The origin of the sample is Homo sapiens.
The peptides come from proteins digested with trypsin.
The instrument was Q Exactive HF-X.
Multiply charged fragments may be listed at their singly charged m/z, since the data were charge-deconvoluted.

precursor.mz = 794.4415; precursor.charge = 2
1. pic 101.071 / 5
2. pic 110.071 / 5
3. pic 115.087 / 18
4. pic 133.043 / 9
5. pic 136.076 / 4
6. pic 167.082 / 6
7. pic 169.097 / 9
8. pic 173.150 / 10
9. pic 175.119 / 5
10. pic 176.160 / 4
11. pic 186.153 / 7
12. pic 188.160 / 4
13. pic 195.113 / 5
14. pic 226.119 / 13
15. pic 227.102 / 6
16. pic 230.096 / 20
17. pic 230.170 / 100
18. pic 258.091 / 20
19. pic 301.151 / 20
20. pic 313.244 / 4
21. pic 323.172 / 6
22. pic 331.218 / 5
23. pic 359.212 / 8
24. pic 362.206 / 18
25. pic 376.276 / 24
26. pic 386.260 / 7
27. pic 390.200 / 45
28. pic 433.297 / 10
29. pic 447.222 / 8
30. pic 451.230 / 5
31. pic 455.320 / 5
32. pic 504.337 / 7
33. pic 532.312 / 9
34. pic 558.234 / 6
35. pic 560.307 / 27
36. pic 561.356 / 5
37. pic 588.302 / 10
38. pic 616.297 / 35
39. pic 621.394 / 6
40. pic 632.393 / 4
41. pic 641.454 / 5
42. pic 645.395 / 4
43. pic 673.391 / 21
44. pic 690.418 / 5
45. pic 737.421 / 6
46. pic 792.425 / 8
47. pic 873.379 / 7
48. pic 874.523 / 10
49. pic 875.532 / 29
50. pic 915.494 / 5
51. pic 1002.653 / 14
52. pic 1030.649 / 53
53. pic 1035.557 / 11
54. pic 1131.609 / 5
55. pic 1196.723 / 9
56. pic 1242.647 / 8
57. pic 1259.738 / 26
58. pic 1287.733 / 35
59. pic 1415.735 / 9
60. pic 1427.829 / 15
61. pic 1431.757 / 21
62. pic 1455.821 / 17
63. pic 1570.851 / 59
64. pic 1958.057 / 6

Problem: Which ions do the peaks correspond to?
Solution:
| m/z | ion |
|---|---|
| 133.043 | Imm-C(cam) |
| 230.170 | intact tag |
| 301.151 | y3 |
| 362.206 | a1 |
| 390.200 | b1 |
| 447.222 | b2 |
| 532.312 | a3 |
| 558.234 | y5 |
| 560.307 | b3 |
| 641.454 | internal GLIK(tmt) |
| 645.395 | a4 |
| 673.391 | b4 |
| 915.494 | y6 |
| 1002.653 | a5 |
| 1030.649 | b5 |
| 1259.738 | a7 |
| 1287.733 | b7 |
| 1427.829 | a9 |
| 1455.821 | b9 |

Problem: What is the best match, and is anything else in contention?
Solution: (tmt)-C(cam)GLIK(tmt)PC(cam)PAN
Estimated probability: 99%

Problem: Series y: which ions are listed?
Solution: y3, y5 and y6.

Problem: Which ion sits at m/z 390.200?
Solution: m/z 390.200: b1, the first residue (C), charge 1+.

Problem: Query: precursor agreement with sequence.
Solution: The calculated m/z comes out at 794.4412, for an error of +0.4 ppm.